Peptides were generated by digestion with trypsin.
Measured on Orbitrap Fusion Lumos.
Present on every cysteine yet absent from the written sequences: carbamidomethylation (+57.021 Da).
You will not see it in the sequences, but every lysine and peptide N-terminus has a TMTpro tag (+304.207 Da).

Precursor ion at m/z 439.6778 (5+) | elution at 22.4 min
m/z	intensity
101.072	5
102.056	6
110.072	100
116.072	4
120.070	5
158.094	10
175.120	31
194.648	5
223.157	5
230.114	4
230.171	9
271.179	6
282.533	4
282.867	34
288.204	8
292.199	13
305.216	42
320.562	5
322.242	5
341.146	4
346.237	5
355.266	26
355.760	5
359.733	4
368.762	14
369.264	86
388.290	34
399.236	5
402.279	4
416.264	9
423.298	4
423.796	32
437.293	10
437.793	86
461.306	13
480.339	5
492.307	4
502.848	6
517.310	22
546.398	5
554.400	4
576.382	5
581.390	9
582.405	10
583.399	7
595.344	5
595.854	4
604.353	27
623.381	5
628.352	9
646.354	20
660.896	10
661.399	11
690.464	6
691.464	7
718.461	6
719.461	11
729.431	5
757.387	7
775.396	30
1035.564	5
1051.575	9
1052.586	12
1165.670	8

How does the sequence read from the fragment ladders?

The precursor has m/z 439.6778 and charge 5+, which gives a neutral mass of 2193.353 Da.

The y-ion series, read from the C-terminus, with a start of 19.018 (water plus a proton):
y1 175.120: +156.102 = R
y2 288.204: +113.084 = L/I
y3 416.264: +128.060 = Q
y4 517.310: +101.046 = T
y5 646.354: +129.044 = E
y6 775.396: +129.042 = E
Last y -> MH+ (whole peptide): 1418.96 = an unassigned stretch

Together the steps give [1418.96]EETQLR, with each open stretch written as its mass. I and L are not distinguished.

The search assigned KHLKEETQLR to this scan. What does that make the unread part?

(+304.21)-K(+304.21)HLK(+304.21) accounts for the 1418.96 gap (calc. 1418.954).
Total: 2193.342 Da calculated, 2193.353 Da from the precursor.

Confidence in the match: very high, 99%
Explained peaks:
- imm(Q), 101.072
- imm(E), 102.056
- imm(H), 110.072
- y1-NH3, 158.094
- y1, 175.120
- TQ internal, 230.114
- y2-NH3, 271.179
- y2, 288.204
- b2 3+, 292.199
- cleaved tag, 305.216
- b1 2+, 369.264
- y3-NH3, 399.236
- y3, 416.264
- b2 2+, 437.793
- y4, 517.310
- LK internal, 546.398
- y7-H2O 2+, 595.344
- y7 2+, 604.353
- y5-H2O, 628.352
- y5, 646.354
- y8 2+, 660.896
- y8 2+ isotope, 661.399
- y9 2+, 729.431
- y6-H2O, 757.387
- y6, 775.396